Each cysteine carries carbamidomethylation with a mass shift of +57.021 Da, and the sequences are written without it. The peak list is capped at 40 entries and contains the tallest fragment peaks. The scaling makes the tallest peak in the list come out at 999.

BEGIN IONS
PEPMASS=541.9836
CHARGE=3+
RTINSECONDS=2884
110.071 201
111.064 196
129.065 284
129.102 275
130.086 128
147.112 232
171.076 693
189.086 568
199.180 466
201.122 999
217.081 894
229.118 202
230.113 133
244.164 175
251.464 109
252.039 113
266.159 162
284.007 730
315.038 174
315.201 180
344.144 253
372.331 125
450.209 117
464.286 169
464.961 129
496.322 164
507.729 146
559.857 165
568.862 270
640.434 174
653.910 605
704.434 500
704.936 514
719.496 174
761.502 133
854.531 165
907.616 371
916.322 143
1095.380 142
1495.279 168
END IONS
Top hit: TDTGLTQGLLKVLHK, 0.90
Elemental formula: C72H126N20O22
Calculated monoisotopic mass: 1622.9356 Da
Error: -4.1 ppm
Intensity explained: 41%
Bond coverage: 5 of 14
Species: Homo sapiens
Neutral mass: 1622.929 Da
Peak identities: 147.112 y1 +K, 496.322 y4 +VLH, 568.862 y10++, 653.910 y12++ +GL, 704.434 y13++ +T, 217.081 b2 +TD, 129.102 y1-H2O, 130.086 y1-NH3, 266.159 y2-H2O, 559.857 y10-H2O++, 189.086 a2, 110.071 imm(H), 704.936 y13++ iso1

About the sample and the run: Derived from Homo sapiens. Proteolysis was carried out with trypsin. Fragmentation was done with HCD.